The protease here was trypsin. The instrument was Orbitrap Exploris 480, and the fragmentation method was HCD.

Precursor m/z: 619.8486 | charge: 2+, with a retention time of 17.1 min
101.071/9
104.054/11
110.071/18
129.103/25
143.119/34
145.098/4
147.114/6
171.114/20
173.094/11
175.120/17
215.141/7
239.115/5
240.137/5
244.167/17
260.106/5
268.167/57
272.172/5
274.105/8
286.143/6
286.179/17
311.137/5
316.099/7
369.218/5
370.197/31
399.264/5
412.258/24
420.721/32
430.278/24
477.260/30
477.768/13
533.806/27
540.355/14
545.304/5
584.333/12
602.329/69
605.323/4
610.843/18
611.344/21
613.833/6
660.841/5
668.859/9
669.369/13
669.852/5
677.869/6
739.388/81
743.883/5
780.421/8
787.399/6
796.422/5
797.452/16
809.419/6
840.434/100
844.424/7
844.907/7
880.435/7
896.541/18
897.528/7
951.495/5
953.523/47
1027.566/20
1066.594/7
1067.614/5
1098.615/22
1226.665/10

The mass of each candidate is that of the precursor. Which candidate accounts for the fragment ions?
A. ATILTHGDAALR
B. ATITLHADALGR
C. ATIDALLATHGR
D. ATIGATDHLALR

Answer: A
Matched b and y fragment ions: 18 for A, 11 for B, 8 for C and 10 for D.

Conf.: 99%
Fragment ions: 175.120 y1 +R, 430.278 y4 +AAL, 545.304 y5 +D, 602.329 y6 +G, 739.388 y7 +H, 370.197 y7 2+, 840.434 y8 +T, 420.721 y8 2+, 953.523 y9 +L, 477.260 y9 2+, 1066.594 y10 +I, 533.806 y10 2+, 584.333 y11 2+ +T, 173.094 b2 +AT, 286.179 b3 +I, 399.264 b4 +L, 809.419 b8, 951.495 b10 +AA, 268.167 b3-H2O, 145.098 a2, 610.843 precursor-H2O 2+, 611.344 precursor-NH3 2+, 215.141 internal TI, 239.115 internal TH, 110.071 Imm-H